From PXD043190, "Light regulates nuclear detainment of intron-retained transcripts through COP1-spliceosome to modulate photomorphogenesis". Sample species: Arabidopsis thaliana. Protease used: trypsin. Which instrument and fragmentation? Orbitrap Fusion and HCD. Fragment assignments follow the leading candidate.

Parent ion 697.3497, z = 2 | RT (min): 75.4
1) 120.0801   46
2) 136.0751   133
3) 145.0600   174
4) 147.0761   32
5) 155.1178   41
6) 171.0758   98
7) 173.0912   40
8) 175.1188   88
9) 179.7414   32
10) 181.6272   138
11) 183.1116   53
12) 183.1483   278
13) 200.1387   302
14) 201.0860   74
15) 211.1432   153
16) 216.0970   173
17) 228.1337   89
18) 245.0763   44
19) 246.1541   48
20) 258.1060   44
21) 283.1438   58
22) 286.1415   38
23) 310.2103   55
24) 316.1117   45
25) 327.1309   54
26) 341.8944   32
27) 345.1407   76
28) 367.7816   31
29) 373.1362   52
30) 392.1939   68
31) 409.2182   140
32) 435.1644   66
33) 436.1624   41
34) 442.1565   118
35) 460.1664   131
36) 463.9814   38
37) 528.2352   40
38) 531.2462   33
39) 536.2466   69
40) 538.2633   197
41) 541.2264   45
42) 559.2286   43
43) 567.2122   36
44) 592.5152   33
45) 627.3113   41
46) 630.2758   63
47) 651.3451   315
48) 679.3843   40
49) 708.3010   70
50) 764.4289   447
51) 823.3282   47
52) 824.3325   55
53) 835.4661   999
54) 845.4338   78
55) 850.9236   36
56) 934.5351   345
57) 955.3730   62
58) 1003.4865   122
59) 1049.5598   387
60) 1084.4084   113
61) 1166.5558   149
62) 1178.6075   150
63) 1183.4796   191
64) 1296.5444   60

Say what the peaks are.
mz,ion
175.1188,y(1) +R
246.1541,y(2) +A
409.2182,y(3) +Y
538.2633,y(4) +E
651.3451,y(5) +I
764.4289,y(6) +L
835.4661,y(7) +A
934.5351,y(8) +V
1049.5598,y(9) +D
1178.6075,y(10) +E
145.0600,b(2) +SG
216.0970,b(3) +A
345.1407,b(4) +E
460.1664,b(5) +D
559.2286,b(6) +V
630.2758,b(7) +A
392.1939,y(3)-17
327.1309,b(4)-18
442.1565,b(5)-18
541.2264,b(6)-18
173.0912,int. AE-28
201.0860,int. AE
245.0763,int. ED
258.1060,int. GAE
286.1415,int. DVA
316.1117,int. AED
373.1362,int. GAED
136.0751,imm Y

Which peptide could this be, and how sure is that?
SGAEDVALIEYAR, almost certain